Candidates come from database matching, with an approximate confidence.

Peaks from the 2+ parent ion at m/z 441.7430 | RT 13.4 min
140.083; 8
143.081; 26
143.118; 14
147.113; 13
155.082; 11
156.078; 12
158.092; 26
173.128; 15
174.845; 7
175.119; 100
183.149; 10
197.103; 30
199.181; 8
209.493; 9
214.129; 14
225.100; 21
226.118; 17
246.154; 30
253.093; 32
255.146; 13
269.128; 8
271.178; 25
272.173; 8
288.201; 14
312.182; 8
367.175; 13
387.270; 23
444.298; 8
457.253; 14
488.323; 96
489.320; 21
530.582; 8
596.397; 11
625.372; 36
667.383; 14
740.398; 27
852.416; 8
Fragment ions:
175.119: y1 +R
288.201: y2 +L
387.270: y3 +V
488.323: y4 +T
625.372: y5 +H
740.398: y6 +D
143.081: b2 +AA
158.092: y1-NH3
271.178: y2-NH3
225.100: internal DH-CO
253.093: internal DH
Likeliest peptide: AADHTVLR (0.99)
PTMs: none
Mass error: -0.5 ppm
Intensity explained: 56%
Protein match: Epimerase family protein Rv2216 (Rv2216, P9WGP7)
Taxon: Mycobacterium tuberculosis
Residues whose order the peaks leave open: none

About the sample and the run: The sample under study is from Mycobacterium tuberculosis. Digestion enzyme: trypsin. Acquisition was done on Q Exactive.